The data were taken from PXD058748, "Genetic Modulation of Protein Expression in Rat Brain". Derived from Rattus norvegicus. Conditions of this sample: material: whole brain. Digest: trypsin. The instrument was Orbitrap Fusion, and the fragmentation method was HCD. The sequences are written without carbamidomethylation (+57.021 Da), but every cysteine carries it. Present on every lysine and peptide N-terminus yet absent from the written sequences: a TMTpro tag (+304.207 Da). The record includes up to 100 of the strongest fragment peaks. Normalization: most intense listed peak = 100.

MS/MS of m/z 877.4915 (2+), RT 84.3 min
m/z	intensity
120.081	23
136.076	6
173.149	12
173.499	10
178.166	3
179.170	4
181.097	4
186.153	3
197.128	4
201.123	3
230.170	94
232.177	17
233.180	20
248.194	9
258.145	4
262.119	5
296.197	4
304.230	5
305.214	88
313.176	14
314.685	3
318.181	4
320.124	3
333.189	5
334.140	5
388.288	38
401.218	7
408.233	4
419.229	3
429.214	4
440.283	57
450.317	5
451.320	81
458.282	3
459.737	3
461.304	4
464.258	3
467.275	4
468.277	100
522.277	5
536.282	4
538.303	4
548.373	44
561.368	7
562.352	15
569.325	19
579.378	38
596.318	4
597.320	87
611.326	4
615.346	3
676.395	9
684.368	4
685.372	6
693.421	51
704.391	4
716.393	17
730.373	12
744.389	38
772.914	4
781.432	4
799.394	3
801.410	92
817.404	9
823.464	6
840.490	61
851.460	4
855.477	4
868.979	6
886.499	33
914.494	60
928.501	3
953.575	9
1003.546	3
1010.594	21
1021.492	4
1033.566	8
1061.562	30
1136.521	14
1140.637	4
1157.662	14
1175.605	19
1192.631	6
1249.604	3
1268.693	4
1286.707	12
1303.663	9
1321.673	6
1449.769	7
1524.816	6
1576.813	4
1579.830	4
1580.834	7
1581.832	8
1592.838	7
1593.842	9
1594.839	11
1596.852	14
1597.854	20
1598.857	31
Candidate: YEFGIFNQK
Match probability: 99%
Modifications: only the fixed ones; Precursor mass error: -0.7 ppm; Share of listed intensity explained: 64%; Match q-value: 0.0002
Ion assignments: 451.32 [y1]; 579.38 [y2]; 693.42 [y3]; 840.49 [y4]; 953.58 [y5]; 1010.59 [y6]; 1157.66 [y7]; 1286.71 [y8]; 468.28 [b1]; 597.32 [b2]; 744.39 [b3]; 801.41 [b4]; 914.49 [b5]; 1061.56 [b6]; 1175.61 [b7]; 1303.66 [b8]; 561.37 [y2-H2O]; 562.35 [y2-NH3]; 676.40 [y3-NH3]; 823.46 [y4-NH3]; 1140.64 [y7-NH3]; 1268.69 [y8-H2O]; 440.28 [a1]; 569.33 [a2]; 716.39 [a3]; 886.50 [a5]; 1033.57 [a6]; 868.98 [p-NH3++]; 262.12 [int(FN)]; 318.18 [int(FGI)]; 334.14 [int(EFG)]; 120.08 [imm(F)]; 136.08 [imm(Y)]; 305.21 [cleaved tag]